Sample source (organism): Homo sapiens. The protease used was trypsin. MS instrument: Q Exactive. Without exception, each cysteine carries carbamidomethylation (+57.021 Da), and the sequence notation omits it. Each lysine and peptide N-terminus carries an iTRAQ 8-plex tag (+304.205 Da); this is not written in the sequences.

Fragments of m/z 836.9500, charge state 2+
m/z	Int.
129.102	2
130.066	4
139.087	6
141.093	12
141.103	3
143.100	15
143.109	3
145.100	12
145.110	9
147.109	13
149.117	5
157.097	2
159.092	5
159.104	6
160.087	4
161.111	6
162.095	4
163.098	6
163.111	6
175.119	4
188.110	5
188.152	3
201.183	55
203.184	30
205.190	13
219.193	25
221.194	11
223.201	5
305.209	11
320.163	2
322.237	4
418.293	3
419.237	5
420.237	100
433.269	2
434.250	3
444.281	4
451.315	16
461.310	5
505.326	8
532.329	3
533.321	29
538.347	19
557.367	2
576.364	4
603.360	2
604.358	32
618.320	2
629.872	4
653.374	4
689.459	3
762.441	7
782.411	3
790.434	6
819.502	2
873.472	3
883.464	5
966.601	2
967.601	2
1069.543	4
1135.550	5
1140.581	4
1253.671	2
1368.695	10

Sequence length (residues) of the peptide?
Residues: 9.

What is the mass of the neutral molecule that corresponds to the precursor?
In daltons, 1671.885, from (m/z − 1.00728) × 2.

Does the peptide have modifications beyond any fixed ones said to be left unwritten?
No, nothing to report.

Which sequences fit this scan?
1) DIAWTEDSK (prob. 0.99)

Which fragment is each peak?
  451.315 y1
  538.347 y2
  653.374 y3
  782.411 y4
  883.464 y5
  1069.543 y6
  1140.581 y7
  1253.671 y8
  420.237 b1
  533.321 b2
  604.358 b3
  790.434 b4
  1135.550 b7
  873.472 b5-H2O
  505.326 a2
  576.364 a3
  762.441 a4
  159.092 imm. W
  305.209 intact tag

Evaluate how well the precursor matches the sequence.
Against the calculated m/z of 836.9537, the error is -4.5 ppm.